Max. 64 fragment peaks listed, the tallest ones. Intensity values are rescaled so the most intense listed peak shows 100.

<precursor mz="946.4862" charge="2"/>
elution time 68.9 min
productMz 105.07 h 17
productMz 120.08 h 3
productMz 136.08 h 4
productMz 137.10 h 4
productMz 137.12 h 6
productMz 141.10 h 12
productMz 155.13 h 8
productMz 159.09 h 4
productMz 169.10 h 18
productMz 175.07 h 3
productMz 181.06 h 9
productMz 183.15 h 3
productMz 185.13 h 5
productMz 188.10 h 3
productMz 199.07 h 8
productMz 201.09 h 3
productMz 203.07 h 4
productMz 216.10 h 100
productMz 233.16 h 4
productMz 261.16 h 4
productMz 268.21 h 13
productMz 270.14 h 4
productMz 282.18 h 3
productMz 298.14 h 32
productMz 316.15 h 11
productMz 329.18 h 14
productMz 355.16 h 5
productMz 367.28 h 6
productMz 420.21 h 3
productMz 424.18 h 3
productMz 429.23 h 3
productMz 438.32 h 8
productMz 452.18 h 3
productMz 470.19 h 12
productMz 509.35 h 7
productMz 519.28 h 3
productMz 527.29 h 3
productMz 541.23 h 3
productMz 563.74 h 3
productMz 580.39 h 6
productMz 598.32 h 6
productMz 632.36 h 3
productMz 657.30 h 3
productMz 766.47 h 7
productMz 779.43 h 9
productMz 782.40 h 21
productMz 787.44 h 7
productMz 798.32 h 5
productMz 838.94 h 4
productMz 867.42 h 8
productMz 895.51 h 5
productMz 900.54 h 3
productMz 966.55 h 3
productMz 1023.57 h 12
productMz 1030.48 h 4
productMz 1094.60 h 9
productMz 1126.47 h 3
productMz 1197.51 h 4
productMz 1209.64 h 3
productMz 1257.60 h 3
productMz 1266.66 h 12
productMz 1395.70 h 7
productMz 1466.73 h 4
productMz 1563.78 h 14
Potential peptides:
1) SQLPAEGDAGAEWAAAVLK(+8.01) - very strong, 99%
Modified residues: a heavy SILAC label on K19 | Calculated monoisotopic mass: 1890.9567 Da | Mass error: +0.6 ppm | Matched intensity: 71% | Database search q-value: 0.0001 | Protein match: Mediator of DNA damage checkpoint protein 1 (MDC1, Q14676) | Residues: 598-616 | Organism: Homo sapiens | Neutral mass: 1890.958 Da | Order not shown by the fragments: S1-Q2
Fragment annotation: 137.12 is y(1)-H2O; 141.10 is internal PA-CO; 155.13 is y(1); 159.09 is immonium W; 169.10 is internal PA; 188.10 is a(2); 199.07 is b(2)-NH3; 201.09 is internal AE; 216.10 is b(2); 268.21 is y(2); 282.18 is internal LPA; 298.14 is internal PAE; 329.18 is b(3); 355.16 is internal PAEG; 367.28 is y(3); 438.32 is y(4); 470.19 is internal PAEGD; 509.35 is y(5); 541.23 is internal PAEGDA; 580.39 is y(6); 766.47 is y(7); 782.40 is y(16)(2+); 838.94 is y(17)(2+); 895.51 is y(8); 966.55 is y(9); 1023.57 is y(10); 1094.60 is y(11); 1209.64 is y(12); 1266.66 is y(13); 1395.70 is y(14); 1466.73 is y(15); 1563.78 is y(16)

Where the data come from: Sample species: Homo sapiens. Sample conditions: strain: HEK293T; material: nuclear extract pull-down; extract: mononucleosome pull-down, in-gel digest; bait: H2AK119ub1 mononucleosome and unmodified H2A mononucleosome mixed. For digestion, trypsin was used. The instrument was Q Exactive, and the fragmentation method was HCD.